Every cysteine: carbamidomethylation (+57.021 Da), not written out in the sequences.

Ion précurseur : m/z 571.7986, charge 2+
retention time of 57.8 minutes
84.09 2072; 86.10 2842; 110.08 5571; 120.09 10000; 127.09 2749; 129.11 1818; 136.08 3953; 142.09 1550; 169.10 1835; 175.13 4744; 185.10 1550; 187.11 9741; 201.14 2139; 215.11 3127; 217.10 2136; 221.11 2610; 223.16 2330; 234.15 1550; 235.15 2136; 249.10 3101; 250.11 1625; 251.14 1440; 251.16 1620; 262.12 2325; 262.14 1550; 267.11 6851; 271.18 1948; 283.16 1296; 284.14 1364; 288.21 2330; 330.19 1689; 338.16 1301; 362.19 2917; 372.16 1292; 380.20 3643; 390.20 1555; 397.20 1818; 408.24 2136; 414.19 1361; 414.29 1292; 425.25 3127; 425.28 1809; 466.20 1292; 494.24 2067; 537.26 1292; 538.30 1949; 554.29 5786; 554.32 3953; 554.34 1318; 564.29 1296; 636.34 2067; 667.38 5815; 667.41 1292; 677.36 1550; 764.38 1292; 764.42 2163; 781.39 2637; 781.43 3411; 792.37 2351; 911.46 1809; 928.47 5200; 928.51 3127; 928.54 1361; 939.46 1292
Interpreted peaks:
129.11	immonium R
187.11	a2
271.18	y2-NH3
288.21	y2
408.24	y3-NH3
425.25	y3
494.24	int(NIEH)
537.26	y4-NH3
554.29	y4
667.38	y5
764.42	y6-NH3
781.43	y6
911.46	y7-NH3
928.51	y7
Rank 1: DVFNIEHLR
Match probability: 99%
PTMs: none
Elemental formula: C51H79N15O15
Precursor error: -4.7 ppm
Matched intensity: 28%
Bond coverage: 6 of 8
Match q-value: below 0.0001
Neutral mass: 1141.583 Da
Stretches of unproven order: D1-V2, L8-R9

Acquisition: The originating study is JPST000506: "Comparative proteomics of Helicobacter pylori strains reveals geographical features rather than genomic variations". Recorded for this sample: organism: Helicobacter pylori. Protein cleavage by trypsin.